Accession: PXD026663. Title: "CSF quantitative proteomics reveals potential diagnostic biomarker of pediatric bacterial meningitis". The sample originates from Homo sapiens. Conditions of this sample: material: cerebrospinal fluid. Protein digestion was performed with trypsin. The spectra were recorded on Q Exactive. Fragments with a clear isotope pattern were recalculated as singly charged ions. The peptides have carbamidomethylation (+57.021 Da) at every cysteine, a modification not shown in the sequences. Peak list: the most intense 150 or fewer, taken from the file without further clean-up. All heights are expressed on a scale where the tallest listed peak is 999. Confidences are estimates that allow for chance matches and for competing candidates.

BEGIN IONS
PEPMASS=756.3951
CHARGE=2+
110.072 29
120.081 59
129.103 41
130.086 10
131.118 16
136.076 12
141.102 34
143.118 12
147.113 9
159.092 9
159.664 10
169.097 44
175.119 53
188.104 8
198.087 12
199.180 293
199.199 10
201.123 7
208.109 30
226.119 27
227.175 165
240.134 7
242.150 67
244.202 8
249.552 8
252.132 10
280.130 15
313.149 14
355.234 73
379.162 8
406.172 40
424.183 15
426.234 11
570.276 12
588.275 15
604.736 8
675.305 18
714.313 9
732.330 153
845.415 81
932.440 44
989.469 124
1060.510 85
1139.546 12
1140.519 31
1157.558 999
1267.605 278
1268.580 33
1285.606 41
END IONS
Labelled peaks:
175.119: y1+
588.275: y4+
675.305: y5+
732.330: y6+
845.415: y7+
932.440: y8+
989.469: y9+
1060.510: y10+
1157.558: y11+
1285.606: y12+
227.175: b2+
355.234: b3+
714.313: y6-H2O+
1139.546: y11-H2O+
1140.519: y11-NH3+
1267.605: y12-H2O+
1268.580: y12-NH3+
199.180: a2+
141.102: PA-CO internal
169.097: PA internal
201.123: SL internal
226.119: QP internal
242.150: LQ internal
313.149: PAGS internal
426.234: PAGSL internal
136.076: imm Y
Proposed peptide: LLQPAGSLGSYSYR
How sure: almost certain
Modifications: none | Calculated mass: 1510.7780 Da | Bond coverage: 10 of 13 | Taxon: Homo sapiens | Observed mass: 1510.776 Da